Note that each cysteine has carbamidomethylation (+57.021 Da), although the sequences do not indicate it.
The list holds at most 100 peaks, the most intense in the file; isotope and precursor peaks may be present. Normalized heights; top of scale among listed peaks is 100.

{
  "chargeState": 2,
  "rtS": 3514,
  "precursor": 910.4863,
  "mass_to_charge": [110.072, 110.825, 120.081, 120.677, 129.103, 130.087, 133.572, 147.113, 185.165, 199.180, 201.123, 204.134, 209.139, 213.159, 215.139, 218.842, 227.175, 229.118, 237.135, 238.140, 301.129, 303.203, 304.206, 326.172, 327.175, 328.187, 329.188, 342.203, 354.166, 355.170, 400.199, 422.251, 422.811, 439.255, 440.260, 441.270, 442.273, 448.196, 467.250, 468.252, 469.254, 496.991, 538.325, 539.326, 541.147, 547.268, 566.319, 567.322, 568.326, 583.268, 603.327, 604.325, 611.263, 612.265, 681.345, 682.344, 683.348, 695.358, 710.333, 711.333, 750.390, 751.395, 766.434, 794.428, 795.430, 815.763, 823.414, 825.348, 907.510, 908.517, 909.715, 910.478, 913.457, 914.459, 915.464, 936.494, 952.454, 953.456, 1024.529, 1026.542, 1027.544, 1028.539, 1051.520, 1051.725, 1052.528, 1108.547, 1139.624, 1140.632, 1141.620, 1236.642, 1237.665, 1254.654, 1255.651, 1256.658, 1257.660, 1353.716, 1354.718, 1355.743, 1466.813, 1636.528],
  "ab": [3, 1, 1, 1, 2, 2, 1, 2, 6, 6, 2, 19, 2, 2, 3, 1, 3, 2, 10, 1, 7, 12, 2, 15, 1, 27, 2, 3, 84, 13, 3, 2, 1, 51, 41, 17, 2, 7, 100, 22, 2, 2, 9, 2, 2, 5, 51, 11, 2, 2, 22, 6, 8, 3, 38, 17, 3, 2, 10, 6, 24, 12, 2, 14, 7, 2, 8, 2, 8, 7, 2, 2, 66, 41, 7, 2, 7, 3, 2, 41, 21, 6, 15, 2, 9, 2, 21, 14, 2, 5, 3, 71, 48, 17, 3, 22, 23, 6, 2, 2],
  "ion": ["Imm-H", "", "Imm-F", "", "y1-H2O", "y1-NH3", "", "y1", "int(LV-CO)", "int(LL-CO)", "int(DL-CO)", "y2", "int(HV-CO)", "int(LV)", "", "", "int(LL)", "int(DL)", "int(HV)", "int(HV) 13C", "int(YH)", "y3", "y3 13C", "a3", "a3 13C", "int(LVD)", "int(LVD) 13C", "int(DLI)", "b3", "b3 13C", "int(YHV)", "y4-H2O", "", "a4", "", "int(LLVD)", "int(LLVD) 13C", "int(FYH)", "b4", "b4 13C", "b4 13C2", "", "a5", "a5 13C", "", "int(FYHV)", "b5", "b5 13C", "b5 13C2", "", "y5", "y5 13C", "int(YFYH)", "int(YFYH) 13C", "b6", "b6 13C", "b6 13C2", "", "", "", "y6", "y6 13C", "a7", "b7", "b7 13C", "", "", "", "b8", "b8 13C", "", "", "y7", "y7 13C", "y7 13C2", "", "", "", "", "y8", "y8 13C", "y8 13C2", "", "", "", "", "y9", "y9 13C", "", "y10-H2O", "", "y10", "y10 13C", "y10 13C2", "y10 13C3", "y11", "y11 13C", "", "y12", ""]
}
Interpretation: [Gln->pyro-Glu]-QELLVDLIYFYHVGK, 99%
Modified residues: cyclisation to pyroglutamate on the N-terminus; Formula: C89H130N18O23; Precursor mass error: +1.3 ppm; Matched intensity: 88%; Bonds covered: 11 of 14; Protein's organism: Homo sapiens; Stretches of unproven order: Q1-L3, Y11-H12

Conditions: Sample origin: Homo sapiens. Fragmentation mode: HCD.